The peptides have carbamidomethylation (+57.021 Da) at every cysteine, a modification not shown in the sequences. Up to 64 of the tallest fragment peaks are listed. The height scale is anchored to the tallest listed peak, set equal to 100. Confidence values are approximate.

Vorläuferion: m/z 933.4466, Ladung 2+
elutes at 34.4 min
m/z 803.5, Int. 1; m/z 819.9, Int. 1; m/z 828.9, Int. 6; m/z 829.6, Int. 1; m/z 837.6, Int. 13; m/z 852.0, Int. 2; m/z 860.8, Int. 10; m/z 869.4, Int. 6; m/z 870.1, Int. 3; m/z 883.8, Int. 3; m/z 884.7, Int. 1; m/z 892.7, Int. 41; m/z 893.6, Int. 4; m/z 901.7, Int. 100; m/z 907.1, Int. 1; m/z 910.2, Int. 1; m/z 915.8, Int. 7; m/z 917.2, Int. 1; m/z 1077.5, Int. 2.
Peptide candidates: none found
Measured neutral mass: 1864.879 Da

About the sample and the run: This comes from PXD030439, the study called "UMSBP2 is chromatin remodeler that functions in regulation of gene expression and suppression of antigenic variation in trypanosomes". This one is from Trypanosoma brucei. Recorded for this sample: material: cell lysate; treatment: affinity pull-down with TbUMSBP2 bait; extract: high-salt eluate, SDS-PAGE gel band, tryptic digest. The peptides come from proteins digested with trypsin. The peptide ions were fragmented by CID; the mass spectrometer was LTQ Orbitrap. Fragment masses are of low resolution, good to about 0.5 m/z.